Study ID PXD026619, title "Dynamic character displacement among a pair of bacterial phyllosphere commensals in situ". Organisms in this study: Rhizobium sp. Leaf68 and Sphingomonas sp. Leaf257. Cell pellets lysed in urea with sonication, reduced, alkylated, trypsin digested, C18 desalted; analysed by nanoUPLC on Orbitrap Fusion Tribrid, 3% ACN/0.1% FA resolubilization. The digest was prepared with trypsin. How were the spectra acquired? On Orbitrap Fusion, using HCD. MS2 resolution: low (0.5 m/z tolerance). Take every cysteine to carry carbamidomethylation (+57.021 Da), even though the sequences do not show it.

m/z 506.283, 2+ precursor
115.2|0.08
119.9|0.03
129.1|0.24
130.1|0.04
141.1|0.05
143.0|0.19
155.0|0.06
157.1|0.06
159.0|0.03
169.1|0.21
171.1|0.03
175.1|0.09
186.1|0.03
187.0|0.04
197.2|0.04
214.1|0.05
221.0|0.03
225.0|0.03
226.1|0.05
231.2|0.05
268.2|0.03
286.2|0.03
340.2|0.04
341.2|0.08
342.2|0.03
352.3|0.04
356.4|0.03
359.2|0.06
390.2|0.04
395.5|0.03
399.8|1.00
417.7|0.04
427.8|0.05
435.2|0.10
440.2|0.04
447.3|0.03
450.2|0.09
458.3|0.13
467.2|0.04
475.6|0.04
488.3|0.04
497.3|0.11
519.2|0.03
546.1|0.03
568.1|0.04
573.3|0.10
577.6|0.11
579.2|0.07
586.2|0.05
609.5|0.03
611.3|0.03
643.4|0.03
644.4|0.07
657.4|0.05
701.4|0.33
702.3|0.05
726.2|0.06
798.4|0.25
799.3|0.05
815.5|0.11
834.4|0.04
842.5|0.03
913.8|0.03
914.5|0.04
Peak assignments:
115.2 a2
143.0 b2
175.1 y1
186.1 a3
214.1 b3
340.2 a5
359.2 y3
399.8 y8(2+)
435.2 y9(2+)
458.3 y4
497.3 parent-H2O(2+)
573.3 y5
644.4 y6
701.4 y7
702.3 y7 isotope
798.4 y8
799.3 y8 isotope
Best hit: AAAPGADVLAR (firm, 99%)
Calculated mass: 1010.5509 Da
Bond coverage: 8 of 10
Protein: Circularly permuted type 2 ATP-grasp protein (N4G62_16965, A0ABU5LVJ2)
Residues: 20-30
Neutral mass: 1010.551 Da
Order not fixed by the main ion series: L9-A10